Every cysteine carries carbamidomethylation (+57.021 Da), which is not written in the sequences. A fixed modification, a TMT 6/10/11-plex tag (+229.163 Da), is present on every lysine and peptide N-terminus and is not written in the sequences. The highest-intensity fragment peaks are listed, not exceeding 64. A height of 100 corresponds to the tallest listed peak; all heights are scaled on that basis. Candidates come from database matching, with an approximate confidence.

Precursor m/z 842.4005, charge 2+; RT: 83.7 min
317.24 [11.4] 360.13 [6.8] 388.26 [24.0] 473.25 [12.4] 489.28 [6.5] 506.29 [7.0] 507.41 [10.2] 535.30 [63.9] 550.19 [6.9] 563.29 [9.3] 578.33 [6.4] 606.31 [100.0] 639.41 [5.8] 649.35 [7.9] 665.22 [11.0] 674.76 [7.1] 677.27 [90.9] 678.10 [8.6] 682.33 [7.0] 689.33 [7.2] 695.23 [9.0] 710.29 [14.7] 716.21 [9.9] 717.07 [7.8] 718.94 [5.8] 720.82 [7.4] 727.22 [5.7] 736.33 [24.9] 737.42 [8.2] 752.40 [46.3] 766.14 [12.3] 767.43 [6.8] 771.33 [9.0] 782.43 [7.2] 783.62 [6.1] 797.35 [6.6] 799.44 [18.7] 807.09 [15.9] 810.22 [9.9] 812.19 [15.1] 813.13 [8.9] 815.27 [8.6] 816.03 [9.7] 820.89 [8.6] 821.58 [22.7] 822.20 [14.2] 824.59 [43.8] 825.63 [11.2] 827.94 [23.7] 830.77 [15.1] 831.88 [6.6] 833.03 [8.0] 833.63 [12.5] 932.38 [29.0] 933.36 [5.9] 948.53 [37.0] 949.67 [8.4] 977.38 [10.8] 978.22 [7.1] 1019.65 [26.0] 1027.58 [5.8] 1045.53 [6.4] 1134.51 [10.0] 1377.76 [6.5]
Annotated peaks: y4 = 550.19, b3 = 639.41, y5 = 665.22, y6 = 736.33, y6 M+1 = 737.42, b4 = 752.40, a5 = 821.58, precursor-H2O++ = 833.63, y8 = 932.38, y8 M+1 = 933.36, b6 = 948.53, b6 M+1 = 949.67, b7 = 1019.65, y9-H2O = 1027.58, y9 = 1045.53, b8 = 1134.51, b10 = 1377.76
Peptide candidates:
1. YVM(ox)LPVADQDQC	high, 99%
Modifications: oxidation on M3 | Molecular formula: C69[13C]4H115N16[15N]O24S2 | Monoisotopic mass: 1682.7847 Da | Precursor error: +1.0 ppm | Bonds covered: 6 of 11 | Source protein: Haptoglobin (HP, P00738) | Residues: 298-309 | Taxon: Homo sapiens | Precursor neutral mass: 1682.786 Da

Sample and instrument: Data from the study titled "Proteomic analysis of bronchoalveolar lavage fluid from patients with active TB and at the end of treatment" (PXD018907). The specimen is from Homo sapiens. BALF supernatant filtered, concentrated, albumin/IgG depleted, acetone precipitated, FASP trypsin digestion, TMT 10-plex labelling, pooled, C18 StageTip high-pH fractionation (10 fractions); nanoLC C18, Orbitrap Fusion Lumos, positive DDA SPS-MS3. Sample conditions: material: bronchoalveolar lavage fluid supernatant; mixed groups: active TB pretreatment and end of treatment in one TMT set; extract: albumin and IgG depleted, C18 StageTip fractionated peptides; fraction: fraction 4. Proteins were digested with trypsin. Tandem mass spectra were obtained on Orbitrap Fusion Lumos by means of CID fragmentation. Fragments were measured at unit resolution, so match them within 0.5 m/z.